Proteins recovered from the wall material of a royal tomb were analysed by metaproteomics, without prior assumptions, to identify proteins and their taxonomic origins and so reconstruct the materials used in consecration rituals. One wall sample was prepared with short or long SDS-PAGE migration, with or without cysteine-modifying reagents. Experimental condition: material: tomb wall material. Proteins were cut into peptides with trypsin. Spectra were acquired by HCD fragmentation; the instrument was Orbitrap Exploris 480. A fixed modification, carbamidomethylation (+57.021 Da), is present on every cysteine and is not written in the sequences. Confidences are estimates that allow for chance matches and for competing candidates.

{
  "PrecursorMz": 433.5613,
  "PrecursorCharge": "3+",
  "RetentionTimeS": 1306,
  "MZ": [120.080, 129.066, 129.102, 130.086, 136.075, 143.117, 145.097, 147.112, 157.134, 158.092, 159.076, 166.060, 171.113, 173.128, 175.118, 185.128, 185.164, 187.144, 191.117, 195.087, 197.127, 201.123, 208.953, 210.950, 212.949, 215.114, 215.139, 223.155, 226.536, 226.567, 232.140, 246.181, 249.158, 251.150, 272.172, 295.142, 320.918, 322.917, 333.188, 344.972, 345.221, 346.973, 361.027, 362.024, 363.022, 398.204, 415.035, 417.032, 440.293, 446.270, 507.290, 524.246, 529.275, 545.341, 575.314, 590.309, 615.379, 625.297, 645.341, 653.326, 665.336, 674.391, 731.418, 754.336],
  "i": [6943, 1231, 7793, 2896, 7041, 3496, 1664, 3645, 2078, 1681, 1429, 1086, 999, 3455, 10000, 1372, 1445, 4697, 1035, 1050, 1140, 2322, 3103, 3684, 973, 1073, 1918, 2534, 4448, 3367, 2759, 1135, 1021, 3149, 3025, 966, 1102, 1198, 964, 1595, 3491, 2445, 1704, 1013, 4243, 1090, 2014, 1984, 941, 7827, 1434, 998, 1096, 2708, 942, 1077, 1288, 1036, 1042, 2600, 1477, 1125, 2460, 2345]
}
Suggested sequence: unassigned
Observed mass: 1297.662 Da